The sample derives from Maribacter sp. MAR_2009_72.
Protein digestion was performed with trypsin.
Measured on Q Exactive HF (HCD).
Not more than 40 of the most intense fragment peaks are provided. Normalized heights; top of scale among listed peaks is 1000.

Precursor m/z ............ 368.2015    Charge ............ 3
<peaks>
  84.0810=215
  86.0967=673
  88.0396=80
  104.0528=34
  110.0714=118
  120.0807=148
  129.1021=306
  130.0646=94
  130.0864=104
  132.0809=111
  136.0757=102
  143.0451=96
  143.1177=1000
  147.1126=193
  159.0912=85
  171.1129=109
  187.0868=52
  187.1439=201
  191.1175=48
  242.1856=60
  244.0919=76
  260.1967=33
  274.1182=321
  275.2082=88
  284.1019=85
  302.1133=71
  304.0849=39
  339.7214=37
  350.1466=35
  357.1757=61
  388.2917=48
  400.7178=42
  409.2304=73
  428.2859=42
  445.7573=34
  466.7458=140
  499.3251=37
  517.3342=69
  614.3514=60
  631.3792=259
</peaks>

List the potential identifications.
GIDWNELKK
Est. probability: 99%
Runners-up: n/a

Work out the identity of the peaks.
ion	m/z
imm(K-NH3)	84.0810
imm(L/I)	86.0967
imm(D)	88.0396
y1-H2O	129.1021
y1-NH3	130.0864
a2	143.1177
y1	147.1126
imm(W)	159.0912
b2	171.1129
int. LK	242.1856
int. NE	244.0919
int. DW-CO	274.1182
y2	275.2082
int. DW	302.1133
int. NEL	357.1757
y3	388.2917
y6-NH3 2+	400.7178
y6 2+	409.2304
y7 2+	466.7458
y4-H2O	499.3251
y4	517.3342
y5-NH3	614.3514
y5	631.3792

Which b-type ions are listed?
b2.